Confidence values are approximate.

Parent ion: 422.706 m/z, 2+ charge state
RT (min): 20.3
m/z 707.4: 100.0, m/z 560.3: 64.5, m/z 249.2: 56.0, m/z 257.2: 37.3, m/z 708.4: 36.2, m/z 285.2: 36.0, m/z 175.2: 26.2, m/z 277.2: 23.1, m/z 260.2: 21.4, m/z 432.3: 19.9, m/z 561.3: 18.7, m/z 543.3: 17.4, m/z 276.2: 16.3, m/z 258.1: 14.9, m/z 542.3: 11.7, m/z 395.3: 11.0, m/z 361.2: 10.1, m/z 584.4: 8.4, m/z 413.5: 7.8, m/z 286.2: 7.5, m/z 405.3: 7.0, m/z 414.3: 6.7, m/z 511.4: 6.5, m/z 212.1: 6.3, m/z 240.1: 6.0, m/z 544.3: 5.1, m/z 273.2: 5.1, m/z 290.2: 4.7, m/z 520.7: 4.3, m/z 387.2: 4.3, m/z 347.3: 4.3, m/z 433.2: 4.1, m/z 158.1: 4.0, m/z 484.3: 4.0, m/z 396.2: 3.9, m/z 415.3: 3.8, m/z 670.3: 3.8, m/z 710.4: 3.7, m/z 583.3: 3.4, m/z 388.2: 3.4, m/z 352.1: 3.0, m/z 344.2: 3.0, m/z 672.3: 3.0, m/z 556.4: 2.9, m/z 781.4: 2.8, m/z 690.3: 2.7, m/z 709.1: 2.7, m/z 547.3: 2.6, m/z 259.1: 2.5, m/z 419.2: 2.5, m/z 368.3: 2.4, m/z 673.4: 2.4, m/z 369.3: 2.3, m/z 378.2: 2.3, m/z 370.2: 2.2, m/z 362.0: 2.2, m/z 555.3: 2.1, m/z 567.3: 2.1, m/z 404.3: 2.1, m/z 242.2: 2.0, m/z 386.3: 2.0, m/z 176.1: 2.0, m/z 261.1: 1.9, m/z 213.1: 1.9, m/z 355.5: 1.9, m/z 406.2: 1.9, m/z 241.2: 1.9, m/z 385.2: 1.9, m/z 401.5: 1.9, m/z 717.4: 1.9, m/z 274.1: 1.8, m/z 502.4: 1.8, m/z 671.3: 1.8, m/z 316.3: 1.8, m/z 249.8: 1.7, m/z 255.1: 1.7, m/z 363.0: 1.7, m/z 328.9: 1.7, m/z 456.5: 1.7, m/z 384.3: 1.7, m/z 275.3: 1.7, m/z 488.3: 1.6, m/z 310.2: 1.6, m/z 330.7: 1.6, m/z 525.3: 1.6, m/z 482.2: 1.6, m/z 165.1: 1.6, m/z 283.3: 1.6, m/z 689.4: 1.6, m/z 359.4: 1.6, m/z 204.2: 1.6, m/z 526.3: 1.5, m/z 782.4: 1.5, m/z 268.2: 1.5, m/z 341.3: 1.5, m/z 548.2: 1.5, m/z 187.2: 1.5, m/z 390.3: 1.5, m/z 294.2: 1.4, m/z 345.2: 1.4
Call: HFQAADR
Conf.: 0.80
Runners-up: FHQAADR (prob. 0.20)
More than one peptide fits the precursor and some of the fragments.
Fragment assignments under the best match: 158.1 y_1-NH3, 175.2 y_1, 257.2 a_2, 273.2 y_2-NH3, 285.2 b_2, 290.2 y_2, 344.2 y_3-NH3, 361.2 y_3, 362.0 y_3 isotope, 395.3 b_3-H2O, 432.3 y_4, 433.2 y_4 isotope, 484.3 b_4, 542.3 y_5-H2O, 543.3 y_5-NH3, 544.3 y_5-NH3 isotope, 555.3 b_5, 560.3 y_5, 561.3 y_5 isotope, 670.3 b_6, 671.3 b_6 isotope, 707.4 y_6, 708.4 y_6 isotope

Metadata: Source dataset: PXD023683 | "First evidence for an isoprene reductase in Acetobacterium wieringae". Sample conditions: organism: enrichment culture (Acetobacterium wieringae and Comamonas sp.); material: cells; medium: H2/bicarbonate minimal medium; treatment: no isoprene; time: 10 days. Digestion of the proteins employed trypsin. Instrument: Orbitrap Fusion Lumos; fragmentation: HCD. Fragments were measured at unit resolution, so match them within 0.5 m/z.